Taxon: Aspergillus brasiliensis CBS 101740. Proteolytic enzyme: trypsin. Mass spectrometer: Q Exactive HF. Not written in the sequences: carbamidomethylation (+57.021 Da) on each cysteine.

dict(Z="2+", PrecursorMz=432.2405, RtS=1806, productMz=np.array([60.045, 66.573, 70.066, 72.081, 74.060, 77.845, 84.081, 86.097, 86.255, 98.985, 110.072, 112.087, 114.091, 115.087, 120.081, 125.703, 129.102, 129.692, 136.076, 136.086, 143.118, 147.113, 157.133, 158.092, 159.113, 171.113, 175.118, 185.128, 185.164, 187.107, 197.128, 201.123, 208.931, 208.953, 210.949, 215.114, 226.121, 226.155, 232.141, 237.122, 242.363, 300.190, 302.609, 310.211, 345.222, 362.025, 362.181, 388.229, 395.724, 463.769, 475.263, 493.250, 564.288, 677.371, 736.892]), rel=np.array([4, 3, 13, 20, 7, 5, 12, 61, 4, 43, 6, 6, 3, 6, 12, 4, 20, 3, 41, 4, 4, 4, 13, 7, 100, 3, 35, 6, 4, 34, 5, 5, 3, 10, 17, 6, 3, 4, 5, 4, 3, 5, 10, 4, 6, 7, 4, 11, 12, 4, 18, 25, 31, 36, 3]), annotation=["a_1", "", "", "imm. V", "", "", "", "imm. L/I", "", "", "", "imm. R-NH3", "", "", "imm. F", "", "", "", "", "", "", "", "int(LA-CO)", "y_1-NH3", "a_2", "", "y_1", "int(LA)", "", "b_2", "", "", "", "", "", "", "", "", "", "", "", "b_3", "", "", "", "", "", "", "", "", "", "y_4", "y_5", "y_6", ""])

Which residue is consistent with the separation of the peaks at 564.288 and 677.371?
The peaks are 113.083 apart, matching leucine or isoleucine (L/I) with residue mass 113.084.

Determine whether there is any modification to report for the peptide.
No, nothing to report.

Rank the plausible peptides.
SVLAGNFR
Confidence in the match: 0.90

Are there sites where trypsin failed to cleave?
Zero.

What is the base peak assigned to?
m/z 159.113 corresponds to a_2, i.e. the first 2 residues (SV), charge 1+, minus CO.

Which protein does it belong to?
Cupin type-1 domain-containing protein (ASPBRDRAFT_132814, A0A1L9U9W3), residues 246 to 253.

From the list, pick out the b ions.
b2 and b3.